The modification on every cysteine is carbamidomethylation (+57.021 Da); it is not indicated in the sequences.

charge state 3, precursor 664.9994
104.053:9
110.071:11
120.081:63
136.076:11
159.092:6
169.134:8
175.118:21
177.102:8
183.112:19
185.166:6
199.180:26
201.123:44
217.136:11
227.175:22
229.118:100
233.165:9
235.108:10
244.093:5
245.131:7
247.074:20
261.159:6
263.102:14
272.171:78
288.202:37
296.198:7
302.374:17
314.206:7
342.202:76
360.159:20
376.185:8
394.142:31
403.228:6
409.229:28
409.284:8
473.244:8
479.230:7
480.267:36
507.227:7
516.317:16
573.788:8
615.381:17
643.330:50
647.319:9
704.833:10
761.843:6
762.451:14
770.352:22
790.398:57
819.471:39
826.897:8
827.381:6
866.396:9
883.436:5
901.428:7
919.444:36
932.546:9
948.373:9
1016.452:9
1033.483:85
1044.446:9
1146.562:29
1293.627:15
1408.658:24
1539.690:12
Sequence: LLLNMS[Formyl]FGEDGQQMILR
Match probability: 0.90
Modified residues: formylation on S6 | Mass error: -2.3 ppm | Observed mass: 1991.976 Da | Order taken from the database: G8-E9, D10-I15
Marked peaks:
- 104.053: immonium M
- 120.081: immonium F
- 175.118: y1+
- 199.180: a2+
- 227.175: b2+
- 288.202: y2+
- 394.142: internal-MS[Formyl]F
- 573.788: y10++
- 647.319: y11++
- 704.833: y12++
- 761.843: y13-NH3++
- 770.352: y13++
- 827.381: y14++
- 1016.452: b9-NH3+
- 1033.483: b9+
- 1146.562: y10+
- 1293.627: y11+
- 1408.658: y12+
- 1539.690: y13+

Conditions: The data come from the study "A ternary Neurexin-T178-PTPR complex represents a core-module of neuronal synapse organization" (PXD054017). The study's record names Mus musculus and Rattus norvegicus. The protease here was trypsin. Fragmentation was done with HCD.